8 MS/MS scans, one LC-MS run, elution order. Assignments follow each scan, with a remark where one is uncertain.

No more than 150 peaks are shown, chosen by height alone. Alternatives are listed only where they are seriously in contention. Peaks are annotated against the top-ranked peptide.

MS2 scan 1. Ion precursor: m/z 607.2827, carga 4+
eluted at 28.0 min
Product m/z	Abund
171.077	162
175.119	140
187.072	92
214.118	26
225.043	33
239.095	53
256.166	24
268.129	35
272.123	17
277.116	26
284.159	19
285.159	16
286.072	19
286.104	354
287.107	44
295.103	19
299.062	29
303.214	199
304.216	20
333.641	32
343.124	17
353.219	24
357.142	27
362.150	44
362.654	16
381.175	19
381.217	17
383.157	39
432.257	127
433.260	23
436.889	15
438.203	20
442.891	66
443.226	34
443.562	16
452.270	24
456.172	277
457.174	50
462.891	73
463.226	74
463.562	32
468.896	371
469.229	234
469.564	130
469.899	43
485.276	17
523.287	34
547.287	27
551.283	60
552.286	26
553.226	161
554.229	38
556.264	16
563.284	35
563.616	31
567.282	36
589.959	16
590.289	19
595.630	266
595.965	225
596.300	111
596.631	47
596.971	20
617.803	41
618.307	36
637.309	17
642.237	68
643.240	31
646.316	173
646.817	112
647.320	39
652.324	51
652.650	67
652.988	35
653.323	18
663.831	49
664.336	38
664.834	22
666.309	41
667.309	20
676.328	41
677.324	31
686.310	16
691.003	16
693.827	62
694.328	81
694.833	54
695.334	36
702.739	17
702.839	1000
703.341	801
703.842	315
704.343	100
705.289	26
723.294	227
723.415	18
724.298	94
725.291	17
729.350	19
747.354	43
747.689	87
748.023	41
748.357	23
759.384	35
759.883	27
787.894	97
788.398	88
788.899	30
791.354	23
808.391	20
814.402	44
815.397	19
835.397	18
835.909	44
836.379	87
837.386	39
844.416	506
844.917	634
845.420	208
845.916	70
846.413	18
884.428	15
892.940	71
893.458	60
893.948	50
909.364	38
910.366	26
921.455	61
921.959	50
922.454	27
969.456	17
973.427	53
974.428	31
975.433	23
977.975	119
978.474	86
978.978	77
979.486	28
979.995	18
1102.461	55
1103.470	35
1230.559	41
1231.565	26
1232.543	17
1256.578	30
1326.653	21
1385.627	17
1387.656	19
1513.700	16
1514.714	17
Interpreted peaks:
171.077,int. P(ox)G
175.119,y1
187.072,b2
268.129,int. P(ox)GP
272.123,a3
284.159,int. P(ox)GL
286.104,int. P(ox)GD
287.107,int. P(ox)GD isotope
303.214,y2
304.216,y2 isotope
343.124,int. GDP(ox)G
357.142,b4
381.175,int. P(ox)GPP(ox)
381.217,int. PP(ox)GL
383.157,int. DP(ox)GP
432.257,y3
433.260,y3 isotope
456.172,int. P(ox)GDP(ox)G
457.174,int. P(ox)GDP(ox)G isotope
468.896,y12+++
469.229,y12+++ isotope
469.564,y12+++ 2nd isotope
469.899,y12+++ 3rd isotope
547.287,y4
551.283,int. P(ox)GPP(ox)GL
552.286,int. P(ox)GPP(ox)GL isotope
553.226,int. P(ox)GDP(ox)GP
554.229,int. P(ox)GDP(ox)GP isotope
563.284,y15+++
563.616,y15+++ isotope
567.282,y9++
595.630,y16+++
595.965,y16+++ isotope
596.300,y16+++ 2nd isotope
596.631,y16+++ 3rd isotope
617.803,y10++
618.307,y10++ isotope
637.309,y11-H2O++
642.237,b7
643.240,b7 isotope
646.316,y11++
646.817,y11++ isotope
647.320,y11++ 2nd isotope
652.324,y18+++
676.328,y5
694.328,y12-NH3++
694.833,y12-NH3++ isotope
695.334,y12-NH3++ 2nd isotope
702.839,y12++
703.341,y12++ isotope
703.842,y12++ 2nd isotope
704.343,y12++ 3rd isotope
747.354,y21+++
747.689,y21+++ isotope
748.023,y21+++ 2nd isotope
748.357,y21+++ 3rd isotope
759.384,y13++
759.883,y13++ isotope
787.894,y14++
788.398,y14++ isotope
788.899,y14++ 2nd isotope
791.354,y6
835.909,y15-NH3++
844.416,y15++
844.917,y15++ isotope
845.420,y15++ 2nd isotope
845.916,y15++ 3rd isotope
892.940,y16++
909.364,b10
910.366,b10 isotope
921.455,y17++
921.959,y17++ isotope
922.454,y17++ 2nd isotope
977.975,y18++
978.474,y18++ isotope
978.978,y18++ 2nd isotope
979.486,y18++ 3rd isotope
1387.656,y12-NH3
Top candidate: GEP(ox)GDP(ox)GPP(ox)GLP(ox)GTSVRDEDEKR
ID confidence: 0.70
Alternatives: none close
Neutral mass: 2425.102 Da

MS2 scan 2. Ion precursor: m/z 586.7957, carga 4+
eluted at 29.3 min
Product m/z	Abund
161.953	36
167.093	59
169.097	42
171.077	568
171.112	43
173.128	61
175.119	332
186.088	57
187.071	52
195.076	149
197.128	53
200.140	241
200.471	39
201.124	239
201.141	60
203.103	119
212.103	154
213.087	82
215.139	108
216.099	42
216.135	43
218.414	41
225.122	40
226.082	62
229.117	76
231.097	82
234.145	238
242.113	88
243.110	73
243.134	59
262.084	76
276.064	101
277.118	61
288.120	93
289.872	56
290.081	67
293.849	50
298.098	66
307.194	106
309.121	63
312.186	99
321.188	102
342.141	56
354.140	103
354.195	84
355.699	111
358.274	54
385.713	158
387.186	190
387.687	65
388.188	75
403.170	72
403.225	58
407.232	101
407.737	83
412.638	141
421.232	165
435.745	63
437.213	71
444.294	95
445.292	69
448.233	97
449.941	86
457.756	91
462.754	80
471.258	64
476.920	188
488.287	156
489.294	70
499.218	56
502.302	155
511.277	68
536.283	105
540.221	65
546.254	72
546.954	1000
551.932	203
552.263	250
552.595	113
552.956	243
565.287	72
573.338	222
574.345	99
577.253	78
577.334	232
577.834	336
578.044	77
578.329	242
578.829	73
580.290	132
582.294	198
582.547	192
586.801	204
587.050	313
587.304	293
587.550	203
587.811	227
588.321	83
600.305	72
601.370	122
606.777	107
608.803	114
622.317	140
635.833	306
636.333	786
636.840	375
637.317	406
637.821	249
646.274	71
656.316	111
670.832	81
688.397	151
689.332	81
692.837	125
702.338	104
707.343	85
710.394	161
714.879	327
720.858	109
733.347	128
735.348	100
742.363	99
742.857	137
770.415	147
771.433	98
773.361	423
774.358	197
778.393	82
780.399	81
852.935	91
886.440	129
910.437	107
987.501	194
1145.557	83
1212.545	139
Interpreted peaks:
200.140,a2
201.141,a2 isotope
216.099,int. GAS
216.135,y2-H2O
234.145,y2
288.120,int. TEG
312.186,b5-H2O++
321.188,b5++
385.713,b6++
387.186,y6++
387.687,y6++ isotope
421.232,b7++
462.754,b8-H2O++
536.283,b9++
540.221,int. LHC(cam)E
582.294,prec-H2O++++
582.547,prec-NH3++++
600.305,b11++
608.803,y11++
637.317,y12++
637.821,y12++ isotope
670.832,b13-NH3++
692.837,y13-H2O++
720.858,b14-H2O++
733.347,b20+++
770.415,b6
773.361,y6
774.358,y6 isotope
886.440,y7
987.501,y8
1145.557,y10
Top candidate: (cam)-GLRKEEATEGASATLHC(cam)ELSK
ID confidence: 0.40
Alternatives: GLRK(cam)EEATEGASATLHC(cam)ELSK (confidence 0.20); GLRKE(cam)EATEGASATLHC(cam)ELSK (confidence 0.10)
Neutral mass: 2343.154 Da

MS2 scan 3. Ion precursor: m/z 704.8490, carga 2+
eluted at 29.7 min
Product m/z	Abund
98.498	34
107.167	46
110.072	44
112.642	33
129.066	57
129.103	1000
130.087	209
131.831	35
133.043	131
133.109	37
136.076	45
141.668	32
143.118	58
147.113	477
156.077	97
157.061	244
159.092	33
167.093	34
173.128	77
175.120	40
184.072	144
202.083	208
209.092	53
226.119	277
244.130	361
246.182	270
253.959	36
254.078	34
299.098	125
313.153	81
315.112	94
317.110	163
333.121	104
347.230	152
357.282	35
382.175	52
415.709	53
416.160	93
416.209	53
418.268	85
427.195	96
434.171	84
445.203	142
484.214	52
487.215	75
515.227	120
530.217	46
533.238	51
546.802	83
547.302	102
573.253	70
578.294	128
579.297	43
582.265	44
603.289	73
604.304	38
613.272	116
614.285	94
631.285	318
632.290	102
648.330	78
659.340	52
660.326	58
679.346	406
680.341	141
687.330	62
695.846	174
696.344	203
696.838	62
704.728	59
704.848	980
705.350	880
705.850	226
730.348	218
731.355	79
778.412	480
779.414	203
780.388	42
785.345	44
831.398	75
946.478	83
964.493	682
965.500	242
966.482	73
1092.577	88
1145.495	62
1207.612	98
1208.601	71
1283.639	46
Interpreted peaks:
129.103,y1-H2O
130.087,y1-NH3
133.043,imm. C(cam)
147.113,y1
159.092,imm. W
184.072,b2-H2O
202.083,b2
244.130,int. DK
246.182,y2
299.098,b3-H2O
315.112,int. TC(cam)A-H2O
317.110,b3
333.121,int. TC(cam)A
347.230,y3
416.209,b7++
418.268,y4
427.195,b4-H2O
434.171,int. TC(cam)AT
445.203,b4
487.215,b8-H2O++
546.802,y9++
547.302,y9++ isotope
573.253,b10-H2O++
578.294,y5
579.297,y5 isotope
582.265,b10++
603.289,a5
604.304,y10++
613.272,b5-H2O
631.285,b5
632.290,b5 isotope
679.346,y6
695.846,prec-H2O++
696.344,prec-NH3++
704.848,prec++
705.350,prec++ isotope
705.850,prec++ 2nd isotope
730.348,b6
731.355,b6 isotope
778.412,y7
779.414,y7 isotope
831.398,b7
946.478,y8-H2O
964.493,y8
965.500,y8 isotope
1092.577,y9
1145.495,b10-H2O
1207.612,y10
Top candidate: (cam)-GSDKWVTC(cam)ATVK
ID confidence: 0.70
Alternatives: none close
Neutral mass: 1407.683 Da

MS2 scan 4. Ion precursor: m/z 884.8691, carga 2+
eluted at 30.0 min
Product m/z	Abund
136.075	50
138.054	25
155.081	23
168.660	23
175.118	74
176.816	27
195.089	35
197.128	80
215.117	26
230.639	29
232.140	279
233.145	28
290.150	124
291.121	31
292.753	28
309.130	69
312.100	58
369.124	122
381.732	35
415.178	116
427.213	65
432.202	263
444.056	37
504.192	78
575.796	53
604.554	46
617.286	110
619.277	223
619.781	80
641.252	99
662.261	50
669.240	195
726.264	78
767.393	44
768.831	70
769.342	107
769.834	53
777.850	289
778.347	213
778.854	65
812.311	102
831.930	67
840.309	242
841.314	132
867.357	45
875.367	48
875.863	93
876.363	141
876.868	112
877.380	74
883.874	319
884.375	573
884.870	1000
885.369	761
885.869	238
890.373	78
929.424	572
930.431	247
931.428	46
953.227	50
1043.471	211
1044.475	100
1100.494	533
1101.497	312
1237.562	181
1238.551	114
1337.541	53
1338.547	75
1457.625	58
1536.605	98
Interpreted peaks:
136.075,imm. Y
155.081,int. PG
175.118,y1
195.089,int. HG
309.130,int. HGN
312.100,b3
369.124,b4
415.178,y3-NH3
432.202,y3
504.192,b10-NH3++
617.286,y5
619.277,y11++
619.781,y11++ isotope
641.252,a6
669.240,b6
726.264,b7
768.831,y14-H2O++
769.342,y14-NH3++
777.850,y14++
778.347,y14++ isotope
778.854,y14++ 2nd isotope
812.311,a8
840.309,b8
841.314,b8 isotope
875.863,prec-H2O++
876.363,prec-NH3++
876.868,prec-NH3++ isotope
884.870,prec++
885.369,prec++ isotope
885.869,prec++ 2nd isotope
929.424,y8
930.431,y8 isotope
931.428,y8 2nd isotope
1043.471,y9
1044.475,y9 isotope
1100.494,y10
1101.497,y10 isotope
1237.562,y11
1337.541,b13
1338.547,b13 isotope
1457.625,y13
Top candidate: C(pyrocam)APGYHGNPSQGQPC(cam)R
ID confidence: 0.75
Alternatives: none close
Neutral mass: 1767.724 Da

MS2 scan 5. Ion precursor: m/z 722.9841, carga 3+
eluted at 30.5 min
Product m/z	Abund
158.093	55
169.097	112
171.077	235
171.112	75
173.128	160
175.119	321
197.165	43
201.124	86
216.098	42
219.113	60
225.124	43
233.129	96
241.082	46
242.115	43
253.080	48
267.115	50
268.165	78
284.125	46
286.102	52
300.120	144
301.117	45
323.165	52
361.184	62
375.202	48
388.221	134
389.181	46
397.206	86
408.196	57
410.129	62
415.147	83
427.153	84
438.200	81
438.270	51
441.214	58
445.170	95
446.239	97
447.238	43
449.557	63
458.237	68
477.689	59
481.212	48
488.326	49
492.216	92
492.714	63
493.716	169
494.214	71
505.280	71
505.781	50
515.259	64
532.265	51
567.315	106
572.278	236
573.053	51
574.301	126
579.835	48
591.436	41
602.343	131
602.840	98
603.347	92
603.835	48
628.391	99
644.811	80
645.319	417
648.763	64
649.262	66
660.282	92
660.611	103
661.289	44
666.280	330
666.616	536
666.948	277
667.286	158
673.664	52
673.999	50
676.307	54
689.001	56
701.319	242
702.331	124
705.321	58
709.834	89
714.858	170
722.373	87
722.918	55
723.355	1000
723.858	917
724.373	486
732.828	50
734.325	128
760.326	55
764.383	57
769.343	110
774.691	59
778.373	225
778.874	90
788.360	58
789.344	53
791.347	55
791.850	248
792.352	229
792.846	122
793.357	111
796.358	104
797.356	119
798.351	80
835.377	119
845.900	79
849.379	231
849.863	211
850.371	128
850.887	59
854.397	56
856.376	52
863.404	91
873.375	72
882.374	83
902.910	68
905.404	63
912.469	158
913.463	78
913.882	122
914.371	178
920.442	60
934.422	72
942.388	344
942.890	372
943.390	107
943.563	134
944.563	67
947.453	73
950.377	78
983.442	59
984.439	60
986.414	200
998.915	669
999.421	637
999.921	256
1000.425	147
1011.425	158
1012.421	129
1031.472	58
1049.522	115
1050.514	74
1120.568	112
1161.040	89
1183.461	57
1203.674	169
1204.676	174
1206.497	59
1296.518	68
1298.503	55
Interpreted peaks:
158.093,y1-NH3
171.112,b2
175.119,y1
284.125,int. PGE
286.102,int. P(ox)GD
300.120,int. P(ox)GE
361.184,y3
415.147,int. P(ox)GED
441.214,y4-NH3
458.237,y4
493.716,y10++
494.214,y10++ isotope
515.259,y5
572.278,y6
666.280,y19+++
666.616,y19+++ isotope
666.948,y19+++ 2nd isotope
667.286,y19+++ 3rd isotope
676.307,b13++
701.319,y7
789.344,b15-H2O++
791.850,y15++
792.352,y15++ isotope
792.846,y15++ 2nd isotope
873.375,y9
913.882,y17++
942.388,y18++
942.890,y18++ isotope
943.390,y18++ 2nd isotope
986.414,y10
998.915,y19++
999.421,y19++ isotope
999.921,y19++ 2nd isotope
1000.425,y19++ 3rd isotope
1206.497,y12
Top candidate: GIP(ox)GEDGYRGYP(ox)GDEGGPGER
ID confidence: 0.75
Alternatives: none close
Neutral mass: 2165.930 Da

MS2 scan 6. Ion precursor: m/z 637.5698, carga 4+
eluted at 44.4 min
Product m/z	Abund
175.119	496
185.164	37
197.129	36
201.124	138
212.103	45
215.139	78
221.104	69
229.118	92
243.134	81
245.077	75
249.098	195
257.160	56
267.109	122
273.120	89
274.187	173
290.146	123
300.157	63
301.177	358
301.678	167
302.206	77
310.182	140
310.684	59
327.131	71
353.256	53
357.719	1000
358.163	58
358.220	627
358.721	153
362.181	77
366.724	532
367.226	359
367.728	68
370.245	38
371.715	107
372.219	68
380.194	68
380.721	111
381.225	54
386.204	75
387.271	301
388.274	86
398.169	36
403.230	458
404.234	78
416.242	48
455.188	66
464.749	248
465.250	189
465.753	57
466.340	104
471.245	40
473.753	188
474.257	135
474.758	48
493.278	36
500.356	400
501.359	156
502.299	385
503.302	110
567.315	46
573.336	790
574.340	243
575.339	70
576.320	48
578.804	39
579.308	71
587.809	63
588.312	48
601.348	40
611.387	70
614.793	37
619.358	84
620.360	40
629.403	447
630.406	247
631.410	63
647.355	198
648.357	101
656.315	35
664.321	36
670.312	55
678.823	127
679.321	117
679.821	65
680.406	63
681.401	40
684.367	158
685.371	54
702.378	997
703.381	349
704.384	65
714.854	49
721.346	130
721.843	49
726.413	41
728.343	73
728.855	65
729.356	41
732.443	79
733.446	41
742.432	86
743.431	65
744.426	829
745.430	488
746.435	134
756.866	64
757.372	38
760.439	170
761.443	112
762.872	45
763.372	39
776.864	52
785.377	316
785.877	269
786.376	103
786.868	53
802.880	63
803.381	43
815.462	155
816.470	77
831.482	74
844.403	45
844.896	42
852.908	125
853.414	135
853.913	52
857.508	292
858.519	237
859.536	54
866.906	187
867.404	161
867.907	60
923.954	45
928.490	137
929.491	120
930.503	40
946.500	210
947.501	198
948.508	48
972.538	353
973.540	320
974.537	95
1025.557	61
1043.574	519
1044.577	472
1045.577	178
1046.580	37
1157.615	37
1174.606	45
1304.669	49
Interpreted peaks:
175.119,y1
273.120,y2-NH3
290.146,y2
300.157,int. EAV
327.131,int. PND
386.204,y3-NH3
403.230,y3
404.234,y3 isotope
455.188,b4
502.299,y4
503.302,y4 isotope
573.336,y5
574.340,y5 isotope
575.339,y5 2nd isotope
587.809,y11-NH3++
588.312,y11-NH3++ isotope
670.312,b11-NH3++
678.823,b11++
679.321,b11++ isotope
679.821,b11++ 2nd isotope
684.367,y6-H2O
685.371,y6-H2O isotope
702.378,y6
703.381,y6 isotope
704.384,y6 2nd isotope
756.866,b13++
757.372,b13++ isotope
776.864,b14-NH3++
785.377,b14++
785.877,b14++ isotope
786.376,b14++ 2nd isotope
815.462,y7
816.470,y7 isotope
844.403,y15-NH3++
866.906,b15++
867.404,b15++ isotope
867.907,b15++ 2nd isotope
1174.606,y11-NH3
Top candidate: (cam)-APNDFKLHDFNVGGYIEAVLDR
ID confidence: 0.75
Alternatives: none close
Neutral mass: 2546.250 Da

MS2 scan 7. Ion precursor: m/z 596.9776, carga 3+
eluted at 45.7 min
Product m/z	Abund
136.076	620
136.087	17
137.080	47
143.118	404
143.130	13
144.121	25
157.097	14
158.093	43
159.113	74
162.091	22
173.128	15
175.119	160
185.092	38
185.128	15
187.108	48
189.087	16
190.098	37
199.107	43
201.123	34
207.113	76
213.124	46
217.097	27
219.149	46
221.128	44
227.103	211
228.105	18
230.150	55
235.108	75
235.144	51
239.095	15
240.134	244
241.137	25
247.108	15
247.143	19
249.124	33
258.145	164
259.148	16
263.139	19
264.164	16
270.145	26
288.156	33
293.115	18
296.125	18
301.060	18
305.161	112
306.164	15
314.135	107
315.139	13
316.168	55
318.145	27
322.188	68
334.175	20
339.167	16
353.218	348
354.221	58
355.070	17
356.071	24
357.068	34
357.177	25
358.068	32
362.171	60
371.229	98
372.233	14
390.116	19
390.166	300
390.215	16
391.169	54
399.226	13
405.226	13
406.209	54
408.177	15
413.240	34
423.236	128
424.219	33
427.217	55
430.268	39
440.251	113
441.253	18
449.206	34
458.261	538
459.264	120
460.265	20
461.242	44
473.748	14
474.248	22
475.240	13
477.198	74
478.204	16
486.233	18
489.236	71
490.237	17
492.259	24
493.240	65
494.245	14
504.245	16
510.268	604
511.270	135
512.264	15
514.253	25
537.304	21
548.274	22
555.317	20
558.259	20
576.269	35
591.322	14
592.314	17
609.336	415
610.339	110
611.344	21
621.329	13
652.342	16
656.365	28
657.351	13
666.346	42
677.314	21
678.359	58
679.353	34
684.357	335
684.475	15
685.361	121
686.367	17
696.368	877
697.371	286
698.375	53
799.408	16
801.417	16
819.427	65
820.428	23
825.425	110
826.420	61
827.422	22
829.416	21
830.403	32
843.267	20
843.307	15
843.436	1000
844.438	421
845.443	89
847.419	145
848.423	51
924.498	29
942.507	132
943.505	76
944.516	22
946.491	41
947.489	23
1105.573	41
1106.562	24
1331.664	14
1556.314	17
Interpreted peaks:
136.076,imm. Y
137.080,imm. Y isotope
143.118,a1
144.121,a1 isotope
157.097,int. SP-CO
158.093,y1-NH3
159.113,int. SV-CO
173.128,int. SL-CO
175.119,y1
185.092,int. SP
187.108,int. SV
189.087,int. ST
199.107,int. PE-CO
201.123,int. SL
207.113,int. FS-CO
217.097,int. FS-H2O
219.149,int. VF-CO
221.128,int. TF-CO
227.103,int. PE
228.105,int. PE isotope
230.150,a2
235.108,int. FS
235.144,int. YV-CO
240.134,b2-H2O
241.137,b2-H2O isotope
247.143,int. VF
249.124,int. TF
258.145,b2
259.148,b2 isotope
263.139,int. YV
270.145,int. SLS-H2O
288.156,int. SLS
293.115,int. EY
296.125,int. SPE-H2O
305.161,y2-NH3
306.164,y2-NH3 isotope
314.135,int. SPE
315.139,int. SPE isotope
316.168,int. VFS-H2O
322.188,y2
334.175,int. VFS
353.218,b3-H2O
354.221,b3-H2O isotope
371.229,b3
372.233,b3 isotope
390.166,int. PEY
391.169,int. PEY isotope
405.226,y3-H2O
406.209,y3-NH3
423.236,y3
427.217,int. LSPE
430.268,a4
440.251,b4-H2O
441.253,b4-H2O isotope
458.261,b4
459.264,b4 isotope
460.265,b4 2nd isotope
477.198,int. SPEY
478.204,int. SPEY isotope
489.236,int. PEYV
490.237,int. PEYV isotope
492.259,y4-H2O
493.240,y4-NH3
494.245,y4-NH3 isotope
510.268,y4
511.270,y4 isotope
537.304,b5-H2O
555.317,b5
591.322,y5-H2O
592.314,y5-NH3
609.336,y5
610.339,y5 isotope
611.344,y5 2nd isotope
656.365,a6
678.359,y6-H2O
684.357,b6
685.361,b6 isotope
686.367,b6 2nd isotope
696.368,y6
697.371,y6 isotope
698.375,y6 2nd isotope
819.427,a7
820.428,a7 isotope
825.425,y7-H2O
829.416,b7-H2O
843.436,y7
844.438,y7 isotope
845.443,y7 2nd isotope
847.419,b7
848.423,b7 isotope
924.498,y8-H2O
942.507,y8
943.505,y8 isotope
944.516,y8 2nd isotope
946.491,b8
947.489,b8 isotope
1105.573,y9
1331.664,y11
Top candidate: (cam)-ISLSPEYVFSVSTFR
ID confidence: 0.70
Alternatives: none close
Neutral mass: 1787.911 Da

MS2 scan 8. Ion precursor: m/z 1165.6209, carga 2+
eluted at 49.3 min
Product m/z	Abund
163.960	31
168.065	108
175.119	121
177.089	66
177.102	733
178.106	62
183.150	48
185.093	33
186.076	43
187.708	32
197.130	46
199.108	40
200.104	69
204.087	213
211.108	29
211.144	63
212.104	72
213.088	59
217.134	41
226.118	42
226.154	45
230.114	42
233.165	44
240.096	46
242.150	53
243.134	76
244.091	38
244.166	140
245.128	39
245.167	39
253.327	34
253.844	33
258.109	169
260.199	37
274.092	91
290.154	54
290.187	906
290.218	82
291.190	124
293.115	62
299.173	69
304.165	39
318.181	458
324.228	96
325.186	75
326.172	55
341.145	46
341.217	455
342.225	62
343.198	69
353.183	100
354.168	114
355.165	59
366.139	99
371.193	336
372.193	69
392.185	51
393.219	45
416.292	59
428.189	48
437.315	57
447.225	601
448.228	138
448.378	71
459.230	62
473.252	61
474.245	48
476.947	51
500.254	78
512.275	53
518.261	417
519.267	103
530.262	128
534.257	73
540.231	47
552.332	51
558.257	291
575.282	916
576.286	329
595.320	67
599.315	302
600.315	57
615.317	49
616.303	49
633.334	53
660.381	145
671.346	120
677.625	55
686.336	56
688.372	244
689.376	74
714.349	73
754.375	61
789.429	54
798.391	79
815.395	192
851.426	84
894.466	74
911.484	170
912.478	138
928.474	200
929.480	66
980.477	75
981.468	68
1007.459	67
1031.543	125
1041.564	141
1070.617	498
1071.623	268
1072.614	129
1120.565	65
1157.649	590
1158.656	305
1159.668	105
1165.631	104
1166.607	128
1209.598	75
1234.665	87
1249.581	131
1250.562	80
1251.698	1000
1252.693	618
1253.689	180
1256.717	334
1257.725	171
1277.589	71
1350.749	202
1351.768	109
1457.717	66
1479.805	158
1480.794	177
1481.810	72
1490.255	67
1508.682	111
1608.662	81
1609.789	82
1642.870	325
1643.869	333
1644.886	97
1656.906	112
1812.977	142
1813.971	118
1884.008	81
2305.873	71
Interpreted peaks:
177.102,a1
178.106,a1 isotope
183.150,int. PI-CO
197.130,int. VP
211.144,int. PI
212.104,int. NP
226.154,y2-H2O
240.096,int. EAG-H2O
242.150,int. AGI
243.134,int. LE
244.166,y2
245.167,y2 isotope
258.109,int. EAG
290.187,a2
291.190,a2 isotope
293.115,int. YE
318.181,b2
324.228,int. PII
326.172,int. EVP
341.217,y3
371.193,int. LEAG
372.193,int. LEAG isotope
392.185,int. YEV
437.315,int. PIII
447.225,b3
448.228,b3 isotope
500.254,b4-H2O
518.261,b4
519.267,b4 isotope
575.282,b5
576.286,b5 isotope
599.315,y6
600.315,y6 isotope
688.372,b6
689.376,b6 isotope
714.349,y7
815.395,y8
851.426,b7
928.474,y9
929.480,y9 isotope
980.477,b8
1041.564,y10
1234.665,y12-NH3
1251.698,y12
1252.693,y12 isotope
1253.689,y12 2nd isotope
1350.749,y13
1479.805,y14
1642.870,y15
1643.869,y15 isotope
1812.977,y17
1813.971,y17 isotope
1884.008,y18
Top candidate: (cam)-FLEAGIYEVPIIITDSGNPPK
ID confidence: 0.70
Alternatives: none close
Neutral mass: 2329.227 Da

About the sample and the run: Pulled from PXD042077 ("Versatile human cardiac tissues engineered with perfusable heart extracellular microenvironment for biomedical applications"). Source organism: Sus scrofa domesticus. Conditions of this sample: material: decellularized heart extracellular matrix hydrogel. enzyme=trypsin. Instrument: Q Exactive HF (fragmentation by HCD).